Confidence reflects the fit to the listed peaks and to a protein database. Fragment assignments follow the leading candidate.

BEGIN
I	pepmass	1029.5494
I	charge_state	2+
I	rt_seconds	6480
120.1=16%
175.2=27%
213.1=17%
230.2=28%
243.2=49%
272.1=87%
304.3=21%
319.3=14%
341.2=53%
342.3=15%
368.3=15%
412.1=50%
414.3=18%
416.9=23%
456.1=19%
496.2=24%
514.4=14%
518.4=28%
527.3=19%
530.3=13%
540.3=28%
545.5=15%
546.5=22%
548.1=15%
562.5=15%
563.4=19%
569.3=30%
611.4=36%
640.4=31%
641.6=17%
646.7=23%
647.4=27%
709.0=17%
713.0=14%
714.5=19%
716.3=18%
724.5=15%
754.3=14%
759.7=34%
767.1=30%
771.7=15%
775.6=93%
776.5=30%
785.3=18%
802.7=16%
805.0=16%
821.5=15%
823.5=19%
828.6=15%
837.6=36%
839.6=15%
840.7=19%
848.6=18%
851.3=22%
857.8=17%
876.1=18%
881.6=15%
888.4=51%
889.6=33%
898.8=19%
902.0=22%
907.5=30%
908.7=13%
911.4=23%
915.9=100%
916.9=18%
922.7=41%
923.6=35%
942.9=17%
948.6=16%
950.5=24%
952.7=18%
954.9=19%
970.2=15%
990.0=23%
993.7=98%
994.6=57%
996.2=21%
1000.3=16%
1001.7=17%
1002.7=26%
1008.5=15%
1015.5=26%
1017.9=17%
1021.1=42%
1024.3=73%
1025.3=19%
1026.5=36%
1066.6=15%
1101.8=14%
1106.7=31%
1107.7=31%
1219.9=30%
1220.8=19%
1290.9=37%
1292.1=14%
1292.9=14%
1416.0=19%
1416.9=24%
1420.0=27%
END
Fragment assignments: 175.2 [y1], 304.3 [y2], 518.4 [y4], 646.7 [y5], 759.7 [y6], 922.7 [y7], 993.7 [y8], 1106.7 [y9], 1219.9 [y10], 1290.9 [y11], 915.9 [y16++], 569.3 [b5], 640.4 [b6], 839.6 [b8], 952.7 [b9], 821.5 [b8-H2O], 641.6 [b6 isotope], 994.6 [y8 isotope], 1220.8 [y10 isotope]
Possible sequences:
- LDPDQAQALIAYLQTLER, probability 0.99
Error: +2.4 ppm
Explained intensity: 25%
Precursor neutral mass: 2057.084 Da

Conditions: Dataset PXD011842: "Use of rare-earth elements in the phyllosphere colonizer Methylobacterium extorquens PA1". Material from Methylorubrum extorquens PA1 was analysed. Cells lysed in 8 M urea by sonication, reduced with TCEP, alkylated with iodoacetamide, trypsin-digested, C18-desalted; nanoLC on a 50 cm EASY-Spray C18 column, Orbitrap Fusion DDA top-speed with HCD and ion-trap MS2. Proteins were proteolysed with trypsin. Mass spectrometer: Orbitrap Fusion. Fragmentation method: HCD. Expect fragment mass errors of up to 0.5 m/z.